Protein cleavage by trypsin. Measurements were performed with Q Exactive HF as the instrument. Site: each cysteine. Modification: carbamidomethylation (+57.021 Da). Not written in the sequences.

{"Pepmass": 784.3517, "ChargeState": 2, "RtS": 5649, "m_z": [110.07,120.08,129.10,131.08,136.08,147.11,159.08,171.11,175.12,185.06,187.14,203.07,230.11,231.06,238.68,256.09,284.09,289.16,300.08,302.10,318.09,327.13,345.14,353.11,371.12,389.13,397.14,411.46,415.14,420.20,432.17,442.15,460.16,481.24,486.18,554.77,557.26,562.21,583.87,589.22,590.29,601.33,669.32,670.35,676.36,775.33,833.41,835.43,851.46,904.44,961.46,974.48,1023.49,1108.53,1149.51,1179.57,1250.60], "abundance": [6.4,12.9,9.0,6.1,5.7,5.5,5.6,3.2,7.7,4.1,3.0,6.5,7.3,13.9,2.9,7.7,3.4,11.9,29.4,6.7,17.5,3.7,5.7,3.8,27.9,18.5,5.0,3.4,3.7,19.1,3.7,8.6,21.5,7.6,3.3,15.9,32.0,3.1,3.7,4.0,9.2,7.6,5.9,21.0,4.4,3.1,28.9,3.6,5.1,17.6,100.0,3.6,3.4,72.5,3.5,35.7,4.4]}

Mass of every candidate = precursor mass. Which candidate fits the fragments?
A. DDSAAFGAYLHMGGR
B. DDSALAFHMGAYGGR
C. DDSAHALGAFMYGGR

Answer: A
Looking at matched b and y ions, we get 19 for A, 9 for B and 9 for C.

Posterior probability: 99%
Assigned peaks: 175.12 = y1; 289.16 = y3; 420.20 = y4; 557.26 = y5; 670.35 = y6; 833.41 = y7; 904.44 = y8; 961.46 = y9; 481.24 = y9^2; 1108.53 = y10; 554.77 = y10^2; 1179.57 = y11; 590.29 = y11^2; 1250.60 = y12; 669.32 = y13^2; 231.06 = b2; 318.09 = b3; 389.13 = b4; 460.16 = b5; 300.08 = b3-18; 371.12 = b4-18; 442.15 = b5-18; 589.22 = b6-18; 203.07 = a2; 432.17 = a5; 131.08 = internal SA-28; 159.08 = internal SA; 230.11 = internal SAA; 345.14 = internal DSAA; 110.07 = immonium H; 120.08 = immonium F; 136.08 = immonium Y